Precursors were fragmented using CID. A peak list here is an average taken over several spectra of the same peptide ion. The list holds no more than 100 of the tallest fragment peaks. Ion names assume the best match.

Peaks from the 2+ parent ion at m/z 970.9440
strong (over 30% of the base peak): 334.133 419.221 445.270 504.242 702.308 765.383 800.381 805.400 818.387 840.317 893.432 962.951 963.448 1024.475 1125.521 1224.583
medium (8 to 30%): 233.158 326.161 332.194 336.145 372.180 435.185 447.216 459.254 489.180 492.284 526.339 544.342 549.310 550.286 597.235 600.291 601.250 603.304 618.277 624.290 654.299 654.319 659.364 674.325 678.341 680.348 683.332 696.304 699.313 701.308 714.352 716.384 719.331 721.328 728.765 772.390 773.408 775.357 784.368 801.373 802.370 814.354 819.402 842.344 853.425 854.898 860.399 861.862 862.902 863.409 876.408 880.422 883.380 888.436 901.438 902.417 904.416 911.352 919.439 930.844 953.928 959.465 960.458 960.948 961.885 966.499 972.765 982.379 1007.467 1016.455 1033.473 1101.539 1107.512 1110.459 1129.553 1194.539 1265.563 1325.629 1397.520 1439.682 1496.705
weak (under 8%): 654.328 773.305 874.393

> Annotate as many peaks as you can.
840.317 y7, 445.270 b4, 544.342 b5, 911.352 y8, 1397.520 y14, 982.379 y9, 332.194 b3, 1110.459 y11, 659.364 b6, 960.458 b10 isotope, 597.235 y4, 888.436 b9, 959.465 b10, 1101.539 b12, 716.384 b7, 861.862 y17^2+, 526.339 b5-H2O

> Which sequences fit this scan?
AFLLVDGDGAAAGEGFDC(cam)R
Certainty: secure, 99%